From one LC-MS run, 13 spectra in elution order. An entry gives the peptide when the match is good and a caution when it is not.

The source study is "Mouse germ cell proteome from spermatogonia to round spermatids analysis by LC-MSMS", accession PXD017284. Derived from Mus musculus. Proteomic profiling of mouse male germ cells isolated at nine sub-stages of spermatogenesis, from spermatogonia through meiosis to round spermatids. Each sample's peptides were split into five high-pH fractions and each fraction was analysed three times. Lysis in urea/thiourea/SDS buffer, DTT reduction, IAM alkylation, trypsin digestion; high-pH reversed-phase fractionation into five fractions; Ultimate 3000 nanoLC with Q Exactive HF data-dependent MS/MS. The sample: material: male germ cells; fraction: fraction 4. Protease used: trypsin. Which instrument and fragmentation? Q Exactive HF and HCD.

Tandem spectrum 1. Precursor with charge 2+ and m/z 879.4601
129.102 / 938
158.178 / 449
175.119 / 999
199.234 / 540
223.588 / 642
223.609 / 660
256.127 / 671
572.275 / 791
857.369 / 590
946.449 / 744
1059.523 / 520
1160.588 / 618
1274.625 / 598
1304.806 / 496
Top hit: KPSAVNTLSSSLPQGDR with an M+1 precursor
Match probability: 90%
Identified fragments:
  175.119 y1
  256.127 internal PSA
  572.275 y5
  946.449 y9
  1059.523 y10
  1160.588 y11
  1274.625 y12

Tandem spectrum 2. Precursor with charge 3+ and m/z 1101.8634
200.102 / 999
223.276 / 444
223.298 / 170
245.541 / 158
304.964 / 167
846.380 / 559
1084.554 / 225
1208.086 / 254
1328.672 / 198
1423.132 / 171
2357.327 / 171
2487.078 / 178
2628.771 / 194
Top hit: AQMQTSQLSSQTQTVASTRPPLDSAQPC(+57.02)QR with an M+1 precursor
Match probability: 60%
Identified fragments:
  200.102 b2
  846.380 y7
  1208.086 y22(2+)
  1328.672 y24(2+)

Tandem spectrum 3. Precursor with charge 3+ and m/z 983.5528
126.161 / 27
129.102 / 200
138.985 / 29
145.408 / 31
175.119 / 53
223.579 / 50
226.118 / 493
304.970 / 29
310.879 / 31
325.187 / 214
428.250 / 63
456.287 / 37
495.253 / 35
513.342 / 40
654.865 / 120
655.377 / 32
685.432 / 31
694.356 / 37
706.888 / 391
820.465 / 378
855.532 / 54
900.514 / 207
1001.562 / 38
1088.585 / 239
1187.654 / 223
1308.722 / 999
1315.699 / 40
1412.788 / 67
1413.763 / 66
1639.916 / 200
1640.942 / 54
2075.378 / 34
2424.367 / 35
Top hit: unassigned

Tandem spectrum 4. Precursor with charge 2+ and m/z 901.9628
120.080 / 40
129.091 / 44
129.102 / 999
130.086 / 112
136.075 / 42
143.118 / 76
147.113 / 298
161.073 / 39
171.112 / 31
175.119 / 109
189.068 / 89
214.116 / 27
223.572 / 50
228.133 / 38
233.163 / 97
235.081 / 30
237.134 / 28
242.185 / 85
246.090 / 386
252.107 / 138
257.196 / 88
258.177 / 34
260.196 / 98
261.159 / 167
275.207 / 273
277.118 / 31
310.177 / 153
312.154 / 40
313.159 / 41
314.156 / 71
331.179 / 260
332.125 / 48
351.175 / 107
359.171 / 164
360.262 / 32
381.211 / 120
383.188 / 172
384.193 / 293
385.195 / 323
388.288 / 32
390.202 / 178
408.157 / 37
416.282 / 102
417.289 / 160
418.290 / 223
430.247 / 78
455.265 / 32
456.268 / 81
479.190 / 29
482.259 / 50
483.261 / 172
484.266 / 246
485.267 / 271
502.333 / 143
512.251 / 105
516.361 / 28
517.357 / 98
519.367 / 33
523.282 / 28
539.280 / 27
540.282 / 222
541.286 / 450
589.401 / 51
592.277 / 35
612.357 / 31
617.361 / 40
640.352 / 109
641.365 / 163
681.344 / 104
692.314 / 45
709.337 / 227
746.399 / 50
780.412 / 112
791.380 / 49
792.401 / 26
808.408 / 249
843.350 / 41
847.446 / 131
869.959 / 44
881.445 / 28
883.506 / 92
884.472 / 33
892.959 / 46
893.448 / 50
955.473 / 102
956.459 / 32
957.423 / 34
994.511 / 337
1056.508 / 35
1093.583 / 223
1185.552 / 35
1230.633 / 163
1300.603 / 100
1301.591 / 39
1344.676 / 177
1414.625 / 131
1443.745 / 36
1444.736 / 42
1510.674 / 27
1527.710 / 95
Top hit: GMGLVNHVFTEDNLKK with an M+1 precursor
Match probability: 99%
Identified fragments:
  120.080 imm(F)
  129.102 y1-H2O
  130.086 y1-NH3
  147.113 y1
  161.073 a2
  189.068 b2
  246.090 b3
  257.196 y2-H2O
  258.177 y2-NH3
  275.207 y2
  331.179 a4
  351.175 internal VNH
  359.171 b4
  388.288 y3
  502.333 y4
  617.361 y5
  681.344 a7
  692.314 b7-NH3
  709.337 b7
  746.399 y6
  780.412 a8
  791.380 b8-NH3
  808.408 b8
  847.446 y7
  892.959 p-NH3(2+)
  955.473 b9
  994.511 y8
  1056.508 b10
  1093.583 y9
  1185.552 b11
  1230.633 y10
  1300.603 b12
  1344.676 y11
  1414.625 b13
  1443.745 y12
  1444.736 y12+i
  1510.674 b14-NH3
  1527.710 b14

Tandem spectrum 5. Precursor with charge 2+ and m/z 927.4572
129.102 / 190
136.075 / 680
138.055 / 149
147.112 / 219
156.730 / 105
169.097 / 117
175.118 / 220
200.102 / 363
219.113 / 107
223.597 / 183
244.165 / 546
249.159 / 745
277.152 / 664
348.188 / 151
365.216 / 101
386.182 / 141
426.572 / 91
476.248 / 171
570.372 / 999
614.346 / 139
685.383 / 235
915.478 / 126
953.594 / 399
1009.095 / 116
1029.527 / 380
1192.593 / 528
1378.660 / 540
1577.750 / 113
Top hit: YLAQWYNETN(+0.98)GRIPK
Match probability: 99%
Identified fragments:
  129.102 y1-H2O
  136.075 imm(Y)
  147.112 y1
  200.102 internal AQ
  244.165 y2
  249.159 a2
  277.152 b2
  348.188 b3
  386.182 internal AQW
  476.248 b4
  570.372 y5
  685.383 y6
  915.478 y8
  1029.527 y9
  1192.593 y10
  1378.660 y11
  1577.750 y13

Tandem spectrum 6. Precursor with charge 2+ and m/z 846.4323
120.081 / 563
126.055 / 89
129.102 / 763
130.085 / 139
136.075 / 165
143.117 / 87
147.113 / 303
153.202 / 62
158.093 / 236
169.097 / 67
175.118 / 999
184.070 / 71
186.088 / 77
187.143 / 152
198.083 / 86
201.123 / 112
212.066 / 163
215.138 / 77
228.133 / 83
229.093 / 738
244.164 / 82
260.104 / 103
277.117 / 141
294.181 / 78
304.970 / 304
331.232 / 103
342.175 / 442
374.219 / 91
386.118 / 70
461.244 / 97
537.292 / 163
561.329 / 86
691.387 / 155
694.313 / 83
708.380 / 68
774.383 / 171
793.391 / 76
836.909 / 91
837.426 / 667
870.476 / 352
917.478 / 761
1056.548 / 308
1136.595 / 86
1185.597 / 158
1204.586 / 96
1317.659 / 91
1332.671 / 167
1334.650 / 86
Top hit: NNLFERPEGFLQAR with an M+1 precursor
Match probability: 99%
Identified fragments:
  120.081 imm(F)
  158.093 y1-NH3
  175.118 y1
  212.066 b2-NH3
  228.133 internal NL
  229.093 b2
  277.117 internal FE
  342.175 b3
  374.219 y3
  537.292 y9(2+)
  691.387 y6
  774.383 b6
  837.426 p-NH3(2+)
  917.478 y8
  1056.548 y9-NH3
  1185.597 y10-NH3
  1204.586 b10
  1317.659 b11
  1332.671 y11-NH3

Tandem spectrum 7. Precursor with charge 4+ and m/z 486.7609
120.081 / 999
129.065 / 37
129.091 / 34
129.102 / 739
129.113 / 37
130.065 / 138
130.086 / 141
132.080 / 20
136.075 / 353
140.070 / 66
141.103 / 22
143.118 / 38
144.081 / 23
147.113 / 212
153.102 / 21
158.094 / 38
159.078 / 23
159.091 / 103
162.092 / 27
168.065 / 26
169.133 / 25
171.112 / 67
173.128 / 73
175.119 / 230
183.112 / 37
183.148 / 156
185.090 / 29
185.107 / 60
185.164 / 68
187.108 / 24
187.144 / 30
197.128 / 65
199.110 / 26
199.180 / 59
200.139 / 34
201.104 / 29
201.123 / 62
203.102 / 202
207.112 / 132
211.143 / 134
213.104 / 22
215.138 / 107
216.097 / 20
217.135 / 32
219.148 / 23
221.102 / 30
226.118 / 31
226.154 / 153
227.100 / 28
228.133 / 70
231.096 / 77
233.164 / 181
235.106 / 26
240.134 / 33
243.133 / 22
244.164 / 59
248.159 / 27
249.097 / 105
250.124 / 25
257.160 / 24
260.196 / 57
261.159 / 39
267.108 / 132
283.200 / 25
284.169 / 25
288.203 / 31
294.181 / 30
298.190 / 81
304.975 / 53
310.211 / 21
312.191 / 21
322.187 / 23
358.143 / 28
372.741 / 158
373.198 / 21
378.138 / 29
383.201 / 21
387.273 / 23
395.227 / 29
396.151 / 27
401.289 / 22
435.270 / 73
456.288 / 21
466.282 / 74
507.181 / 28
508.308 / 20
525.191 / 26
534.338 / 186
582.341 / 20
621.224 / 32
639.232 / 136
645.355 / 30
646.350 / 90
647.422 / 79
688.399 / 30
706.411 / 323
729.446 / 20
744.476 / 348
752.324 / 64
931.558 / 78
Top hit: EHEENIFIPKPTLFTK with an M+1 precursor
Match probability: 99%
Identified fragments:
  120.081 imm(F)
  129.102 y1-H2O
  130.086 y1-NH3
  147.113 y1
  248.159 y2
  249.097 b2-H2O
  267.108 b2
  294.181 internal PTL-H2O
  312.191 internal PTL
  378.138 b3-H2O
  395.227 y3
  396.151 b3
  466.282 y8(2+)
  507.181 b4-H2O
  508.308 y4
  525.191 b4
  621.224 b5-H2O
  639.232 b5
  688.399 y6-H2O
  706.411 y6
  752.324 b6
  931.558 y8

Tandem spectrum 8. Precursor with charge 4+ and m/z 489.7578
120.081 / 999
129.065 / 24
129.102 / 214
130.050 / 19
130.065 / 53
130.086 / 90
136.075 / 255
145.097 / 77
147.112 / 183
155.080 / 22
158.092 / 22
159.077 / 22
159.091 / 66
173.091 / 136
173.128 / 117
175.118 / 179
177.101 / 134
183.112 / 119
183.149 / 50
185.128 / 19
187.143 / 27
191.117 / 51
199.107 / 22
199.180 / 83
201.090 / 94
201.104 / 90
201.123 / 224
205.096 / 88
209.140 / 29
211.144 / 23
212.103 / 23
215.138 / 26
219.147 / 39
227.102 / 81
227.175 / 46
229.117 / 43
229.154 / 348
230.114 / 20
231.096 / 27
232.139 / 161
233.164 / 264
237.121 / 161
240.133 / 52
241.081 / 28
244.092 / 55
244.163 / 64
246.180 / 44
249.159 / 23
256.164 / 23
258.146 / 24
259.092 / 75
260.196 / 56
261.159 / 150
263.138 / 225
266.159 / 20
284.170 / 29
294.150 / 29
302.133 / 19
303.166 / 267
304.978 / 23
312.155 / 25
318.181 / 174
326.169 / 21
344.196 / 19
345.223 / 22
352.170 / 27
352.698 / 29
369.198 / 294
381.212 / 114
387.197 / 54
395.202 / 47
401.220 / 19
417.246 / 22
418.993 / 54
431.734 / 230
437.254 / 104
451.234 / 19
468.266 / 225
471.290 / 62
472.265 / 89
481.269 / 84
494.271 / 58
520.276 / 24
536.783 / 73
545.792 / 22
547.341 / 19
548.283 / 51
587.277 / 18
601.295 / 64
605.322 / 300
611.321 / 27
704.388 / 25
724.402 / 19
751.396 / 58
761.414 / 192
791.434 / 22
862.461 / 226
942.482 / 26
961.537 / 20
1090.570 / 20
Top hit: FLGFVTAEEVTGVHVHGR with an M+1 precursor
Match probability: 99%
Identified fragments:
  120.081 imm(F)
  145.097 internal TA-CO
  155.080 internal TA-H2O
  158.092 y1-NH3
  159.077 internal TG
  173.091 internal TA
  173.128 internal VT-CO
  175.118 y1
  177.101 internal GF-CO
  183.112 internal VT-H2O
  201.123 internal VT
  205.096 internal GF
  229.117 internal EV
  231.096 internal EE-CO
  232.139 y2
  233.164 a2
  240.133 internal VTG-H2O
  241.081 internal EE-H2O
  258.146 internal VTG
  259.092 internal EE
  261.159 b2
  302.133 internal TAE
  303.166 y5(2+)
  318.181 b3
  352.170 y3-NH3
  352.698 y6(2+)
  369.198 y3
  381.212 y7(2+)
  395.202 internal TGVH
  417.246 internal LGFV
  431.734 y8(2+)
  468.266 y4
  472.265 y9-H2O(2+)
  481.269 y9(2+)
  536.783 y10-H2O(2+)
  545.792 y10(2+)
  605.322 y5
  704.388 y6
  761.414 y7
  862.461 y8
  961.537 y9
  1090.570 y10

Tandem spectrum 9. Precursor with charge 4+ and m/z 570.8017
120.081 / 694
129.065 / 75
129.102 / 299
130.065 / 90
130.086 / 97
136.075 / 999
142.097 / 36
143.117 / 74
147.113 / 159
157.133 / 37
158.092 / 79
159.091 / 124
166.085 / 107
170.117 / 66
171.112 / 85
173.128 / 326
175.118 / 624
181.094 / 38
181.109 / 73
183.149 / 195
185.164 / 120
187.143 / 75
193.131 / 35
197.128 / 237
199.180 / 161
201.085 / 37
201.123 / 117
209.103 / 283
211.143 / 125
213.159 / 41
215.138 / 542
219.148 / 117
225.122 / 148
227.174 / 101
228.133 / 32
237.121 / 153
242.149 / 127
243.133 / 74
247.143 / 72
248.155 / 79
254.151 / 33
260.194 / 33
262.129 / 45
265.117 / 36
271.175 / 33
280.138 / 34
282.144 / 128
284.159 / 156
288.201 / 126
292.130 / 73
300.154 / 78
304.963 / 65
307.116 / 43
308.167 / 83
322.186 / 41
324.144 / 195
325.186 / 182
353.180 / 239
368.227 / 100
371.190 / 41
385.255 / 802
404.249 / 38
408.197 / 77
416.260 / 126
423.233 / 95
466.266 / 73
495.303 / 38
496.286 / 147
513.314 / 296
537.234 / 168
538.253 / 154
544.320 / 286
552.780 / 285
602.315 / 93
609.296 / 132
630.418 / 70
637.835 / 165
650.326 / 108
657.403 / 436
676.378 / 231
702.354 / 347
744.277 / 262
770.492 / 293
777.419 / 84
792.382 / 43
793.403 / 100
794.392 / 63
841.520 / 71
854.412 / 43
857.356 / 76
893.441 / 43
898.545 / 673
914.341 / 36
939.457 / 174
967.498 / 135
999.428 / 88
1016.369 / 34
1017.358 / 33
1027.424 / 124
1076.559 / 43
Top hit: HAAQELFGIHVAEVTYQPLR with an M+1 precursor
Match probability: 99%
Identified fragments:
  120.081 imm(F)
  136.075 imm(Y)
  143.117 internal GI-CO
  158.092 y1-NH3
  171.112 internal GI
  173.128 internal VT-CO
  175.118 y1
  181.109 a2
  183.149 internal PL-CO
  193.131 y3(2+)
  201.085 internal AE
  201.123 internal VT
  209.103 b2
  211.143 internal PL
  215.138 internal EL-CO
  225.122 internal EL-H2O
  237.121 internal TY-CO
  243.133 internal EL
  262.129 b3-H2O
  265.117 internal TY
  271.175 y2-NH3
  280.138 b3
  282.144 internal VAE-H2O
  288.201 y2
  292.130 internal YQ
  300.154 internal VAE
  353.180 internal QEL-H2O
  368.227 y3-NH3
  371.190 internal QEL
  385.255 y3
  408.197 b4
  495.303 y4-H2O
  496.286 y4-NH3
  513.314 y4
  537.234 b5
  552.780 b10(2+)
  602.315 b11(2+)
  637.835 b12(2+)
  650.326 b6
  676.378 y5
  702.354 b13(2+)
  777.419 y6
  793.403 b15-H2O(2+)
  854.412 b8
  939.457 b17-NH3(2+)
  967.498 b9
  1076.559 y9

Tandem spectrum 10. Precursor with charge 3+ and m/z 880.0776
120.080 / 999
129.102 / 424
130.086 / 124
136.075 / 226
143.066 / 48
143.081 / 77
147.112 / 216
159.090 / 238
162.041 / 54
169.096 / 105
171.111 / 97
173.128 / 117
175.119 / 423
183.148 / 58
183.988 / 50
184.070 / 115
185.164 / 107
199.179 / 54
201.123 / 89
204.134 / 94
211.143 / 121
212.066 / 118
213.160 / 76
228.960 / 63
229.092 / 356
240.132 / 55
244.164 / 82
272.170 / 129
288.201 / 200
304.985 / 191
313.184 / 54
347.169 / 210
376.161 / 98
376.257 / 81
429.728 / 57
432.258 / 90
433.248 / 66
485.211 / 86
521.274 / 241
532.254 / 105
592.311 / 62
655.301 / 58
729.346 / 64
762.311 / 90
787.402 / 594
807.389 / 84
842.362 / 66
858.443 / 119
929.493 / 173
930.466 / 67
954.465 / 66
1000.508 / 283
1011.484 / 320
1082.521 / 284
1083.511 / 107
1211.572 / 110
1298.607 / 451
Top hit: NNFTDLHNMSFDSLAAAPSHYVGK with an M+2 precursor
Match probability: 90%
Identified fragments:
  120.080 imm(F)
  129.102 y1-H2O
  130.086 y1-NH3
  136.075 imm(Y)
  147.112 y1
  204.134 y2
  212.066 b2-NH3
  229.092 b2
  240.132 internal AAP
  376.161 b3
  429.728 y8(2+)
  485.211 internal PSHY
  592.311 y12-NH3(2+)
  762.311 b13(2+)
  787.402 y7
  858.443 y8
  929.493 y9
  1000.508 y10

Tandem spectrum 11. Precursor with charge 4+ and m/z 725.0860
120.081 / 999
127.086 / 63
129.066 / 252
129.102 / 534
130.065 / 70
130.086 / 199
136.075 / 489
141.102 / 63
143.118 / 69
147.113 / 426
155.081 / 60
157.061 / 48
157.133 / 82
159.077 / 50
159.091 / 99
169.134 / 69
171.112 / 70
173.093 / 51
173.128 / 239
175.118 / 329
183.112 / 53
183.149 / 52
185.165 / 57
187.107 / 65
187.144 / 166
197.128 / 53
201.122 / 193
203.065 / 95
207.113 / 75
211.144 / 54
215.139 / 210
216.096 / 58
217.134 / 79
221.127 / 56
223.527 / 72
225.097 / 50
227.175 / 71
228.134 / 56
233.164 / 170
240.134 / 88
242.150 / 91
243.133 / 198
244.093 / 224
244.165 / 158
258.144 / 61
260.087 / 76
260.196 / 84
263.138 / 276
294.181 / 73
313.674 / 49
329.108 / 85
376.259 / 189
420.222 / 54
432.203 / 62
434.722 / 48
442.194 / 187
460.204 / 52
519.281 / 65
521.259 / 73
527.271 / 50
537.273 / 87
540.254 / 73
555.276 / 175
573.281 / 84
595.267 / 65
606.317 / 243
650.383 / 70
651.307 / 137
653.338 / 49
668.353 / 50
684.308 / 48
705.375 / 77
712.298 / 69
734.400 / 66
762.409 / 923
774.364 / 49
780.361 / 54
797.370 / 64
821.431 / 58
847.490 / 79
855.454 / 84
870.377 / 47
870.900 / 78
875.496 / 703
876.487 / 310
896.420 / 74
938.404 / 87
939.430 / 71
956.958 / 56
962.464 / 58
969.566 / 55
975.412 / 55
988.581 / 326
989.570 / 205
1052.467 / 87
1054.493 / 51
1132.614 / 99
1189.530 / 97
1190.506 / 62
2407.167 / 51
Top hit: AGDPFSHAISATFIQYHNSAEGSSC(+57.02)LK with an M+2 precursor
Match probability: 99%
Identified fragments:
  120.081 imm(F)
  129.066 b2
  129.102 y1-H2O
  130.086 y1-NH3
  136.075 imm(Y)
  147.113 y1
  216.096 a3
  244.093 b3
  260.196 y2
  420.222 y3
  540.254 internal PFSHA
  595.267 y11(2+)
  651.307 y6
  653.338 internal PFSHAI
  684.308 a7
  712.298 b7
  774.364 y21(3+)
  780.361 y7
  797.370 y14(2+)
  870.900 y15(2+)
  896.420 b9
  956.958 y17(2+)
  1052.467 y10
  1054.493 b11
  1189.530 y11

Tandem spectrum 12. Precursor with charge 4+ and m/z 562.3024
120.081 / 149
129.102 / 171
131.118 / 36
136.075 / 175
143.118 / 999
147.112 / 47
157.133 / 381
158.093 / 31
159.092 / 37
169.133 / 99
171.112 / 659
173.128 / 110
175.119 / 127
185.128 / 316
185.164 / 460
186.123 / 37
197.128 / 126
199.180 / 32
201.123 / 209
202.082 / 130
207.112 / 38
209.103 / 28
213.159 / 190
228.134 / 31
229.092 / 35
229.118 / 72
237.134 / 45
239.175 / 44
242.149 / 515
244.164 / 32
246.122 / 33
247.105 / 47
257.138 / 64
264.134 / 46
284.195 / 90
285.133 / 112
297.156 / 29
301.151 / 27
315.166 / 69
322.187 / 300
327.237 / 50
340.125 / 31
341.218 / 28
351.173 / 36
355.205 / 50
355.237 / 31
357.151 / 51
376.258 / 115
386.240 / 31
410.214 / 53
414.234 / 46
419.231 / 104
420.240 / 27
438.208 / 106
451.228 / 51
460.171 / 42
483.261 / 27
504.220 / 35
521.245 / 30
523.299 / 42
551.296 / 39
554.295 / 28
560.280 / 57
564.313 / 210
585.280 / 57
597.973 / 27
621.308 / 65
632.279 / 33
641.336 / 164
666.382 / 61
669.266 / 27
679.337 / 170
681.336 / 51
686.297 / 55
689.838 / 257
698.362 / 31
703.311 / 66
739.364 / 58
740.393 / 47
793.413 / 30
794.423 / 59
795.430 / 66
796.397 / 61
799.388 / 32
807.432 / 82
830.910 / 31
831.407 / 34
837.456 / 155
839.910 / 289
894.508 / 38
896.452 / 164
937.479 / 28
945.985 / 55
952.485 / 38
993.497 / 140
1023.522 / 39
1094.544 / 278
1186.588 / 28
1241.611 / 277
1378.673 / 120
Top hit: GLALVLSNVHFTGEKDLEFR with an M+1 precursor
Match probability: 99%
Identified fragments:
  120.081 imm(F)
  143.118 a2
  157.133 internal LA-CO
  158.093 y1-NH3
  171.112 b2
  173.128 internal LS-CO
  175.119 y1
  185.128 internal LA
  185.164 internal LV-CO
  201.123 internal LS
  202.082 internal SN
  213.159 internal LV
  229.118 internal DL
  237.134 internal VH
  242.149 b3
  257.138 internal HF-CO
  284.195 internal ALV
  285.133 internal HF
  297.156 internal LSN-H2O
  301.151 internal SNV
  315.166 internal LSN
  322.187 y2
  351.173 internal NVH
  414.234 internal VLSN
  438.208 internal SNVH
  451.228 y3
  560.280 y14(3+)
  564.313 y4
  597.973 y15(3+)
  621.308 y10(2+)
  679.337 y5
  689.838 y11(2+)
  796.397 y13(2+)
  807.432 y6
  830.910 y14-H2O(2+)
  831.407 y14-H2O(2+)+i
  839.910 y14(2+)
  896.452 y15(2+)
  937.479 y16-NH3(2+)
  945.985 y16(2+)
  993.497 y8
  1094.544 y9
  1241.611 y10
  1378.673 y11

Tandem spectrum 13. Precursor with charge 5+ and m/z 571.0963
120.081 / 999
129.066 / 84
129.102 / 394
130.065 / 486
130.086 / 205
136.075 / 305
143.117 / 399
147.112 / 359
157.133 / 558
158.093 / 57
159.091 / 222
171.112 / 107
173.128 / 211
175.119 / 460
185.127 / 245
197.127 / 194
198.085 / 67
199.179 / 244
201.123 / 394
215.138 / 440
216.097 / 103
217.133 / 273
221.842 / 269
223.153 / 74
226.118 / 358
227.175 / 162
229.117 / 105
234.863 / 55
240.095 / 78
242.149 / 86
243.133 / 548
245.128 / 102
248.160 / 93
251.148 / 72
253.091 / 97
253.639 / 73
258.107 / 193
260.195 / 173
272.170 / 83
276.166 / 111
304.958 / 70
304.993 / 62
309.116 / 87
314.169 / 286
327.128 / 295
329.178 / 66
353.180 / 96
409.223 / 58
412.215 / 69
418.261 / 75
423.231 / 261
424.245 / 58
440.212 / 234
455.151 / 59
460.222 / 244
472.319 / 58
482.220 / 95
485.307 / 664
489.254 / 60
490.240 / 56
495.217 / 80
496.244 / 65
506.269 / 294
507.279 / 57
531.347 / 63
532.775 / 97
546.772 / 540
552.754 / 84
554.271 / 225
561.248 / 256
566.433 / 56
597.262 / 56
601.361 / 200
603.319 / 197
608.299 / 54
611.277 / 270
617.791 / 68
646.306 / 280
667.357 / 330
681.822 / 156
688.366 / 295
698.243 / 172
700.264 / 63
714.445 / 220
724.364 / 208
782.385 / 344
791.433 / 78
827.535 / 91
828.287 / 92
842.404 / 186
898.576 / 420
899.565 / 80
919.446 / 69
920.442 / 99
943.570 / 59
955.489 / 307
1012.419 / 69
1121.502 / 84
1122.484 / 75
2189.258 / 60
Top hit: LDEHIAYLHLLGIAGISDHDLMFTR with an M+1 precursor
Match probability: 99%
Identified fragments:
  120.081 imm(F)
  136.075 imm(Y)
  158.093 y1-NH3
  175.119 y1
  201.123 a2
  229.117 b2
  242.149 internal GIA
  276.166 y2
  329.178 internal AGIS
  423.231 y3
  455.151 internal SDHD
  460.222 y7(2+)
  495.217 b4
  546.772 b9(2+)
  554.271 y4
  561.248 y9(2+)
  603.319 b10(2+)
  608.299 b5
  617.791 y10(2+)
  646.306 y11(2+)
  667.357 y5
  681.822 y12(2+)
  688.366 b12(2+)
  782.385 y6
  842.404 b7
  919.446 y7
  920.442 y7+i
  955.489 b8
  1121.502 y9